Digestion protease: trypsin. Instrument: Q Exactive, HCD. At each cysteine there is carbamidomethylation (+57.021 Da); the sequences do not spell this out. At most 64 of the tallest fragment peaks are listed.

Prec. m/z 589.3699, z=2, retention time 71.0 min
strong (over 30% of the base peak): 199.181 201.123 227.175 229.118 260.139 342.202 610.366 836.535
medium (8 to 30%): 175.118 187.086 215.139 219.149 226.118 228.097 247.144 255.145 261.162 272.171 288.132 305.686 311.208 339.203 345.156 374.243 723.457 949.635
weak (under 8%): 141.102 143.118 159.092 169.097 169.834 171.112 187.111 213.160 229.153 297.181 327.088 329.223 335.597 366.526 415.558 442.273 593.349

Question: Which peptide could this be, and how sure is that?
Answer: DIIIIPAGIPR, confident, 99%

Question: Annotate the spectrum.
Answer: int PA-CO 141.10 | int GI-CO 143.12 | int PA 169.10 | int GI 171.11 | y1 175.12 | int II-CO 199.18 | a2 201.12 | int PAG 226.12 | int II 227.18 | b2 229.12 | y2-NH3 255.15 | y2 272.17 | y6 2+ 305.69 | int IPAG 339.20 | b3 342.20 | y4 442.27 | y6 610.37 | y7 723.46 | y8 836.54

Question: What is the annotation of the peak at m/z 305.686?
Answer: m/z 305.686, ion y6 2+, the last 6 residues (PAGIPR), charge 2+.